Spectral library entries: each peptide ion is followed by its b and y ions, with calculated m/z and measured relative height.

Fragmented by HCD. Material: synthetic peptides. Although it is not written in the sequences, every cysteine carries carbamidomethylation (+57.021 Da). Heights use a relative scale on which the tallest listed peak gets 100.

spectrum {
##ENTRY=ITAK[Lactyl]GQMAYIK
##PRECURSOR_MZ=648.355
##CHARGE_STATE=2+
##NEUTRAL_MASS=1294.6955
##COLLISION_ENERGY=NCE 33
> 810.418[100.0] "y7"
> 1081.571[47.0] "y9"
> 1010.534[34.8] "y8"
> 147.113[30.4] "y1"
> 215.139[27.5] "b2"
> 1182.619[20.6] "y10"
> 505.771[18.4] "y8++"
> 260.197[17.0] "y2"
> 494.297[16.7] "y4"
> 423.260[16.6] "y3"
> 625.338[14.4] "y5"
> 272.160[13.6] "b5++"
> 753.396[11.3] "y6"
> 541.289[7.1] "y9++"
> 591.813[3.6] "y10++"
}

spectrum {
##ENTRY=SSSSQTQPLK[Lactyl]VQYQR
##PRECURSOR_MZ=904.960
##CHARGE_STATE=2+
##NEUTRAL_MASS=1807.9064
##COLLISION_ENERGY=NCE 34
> 1103.621[100.0] "y8"
> 1332.727[18.5] "y10"
> 693.368[17.5] "y5"
> 1231.679[16.9] "y9"
> 594.299[14.1] "y4"
> 893.484[13.4] "y6"
> 175.119[8.8] "y1"
> 466.241[8.7] "y3"
> 175.071[5.4] "b2"
> 1006.568[5.1] "y7"
> 303.178[4.0] "y2"
> 477.194[3.6] "b5"
> 578.242[3.1] "b6"
> 1460.786[2.2] "y11"
> 552.314[2.2] "y8++"
> 262.103[1.9] "b3"
> 706.300[1.1] "b7"
> 349.135[1.0] "b4"
}

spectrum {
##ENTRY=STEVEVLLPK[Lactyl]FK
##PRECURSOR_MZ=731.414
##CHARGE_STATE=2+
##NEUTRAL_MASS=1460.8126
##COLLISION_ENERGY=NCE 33
> 591.350[100.0] "y4"
> 704.434[25.6] "y5"
> 817.518[24.4] "y6"
> 1045.629[22.4] "y8"
> 916.587[21.3] "y7"
> 318.130[20.7] "b3"
> 189.087[8.3] "b2"
> 1144.698[7.7] "y9"
> 417.198[7.6] "b4"
> 546.241[6.6] "b5"
> 494.297[5.6] "y3"
> 294.181[4.8] "y2"
> 645.309[3.3] "b6"
> 147.113[2.7] "y1"
> 1273.740[1.1] "y10"
> 758.393[1.1] "b7"
}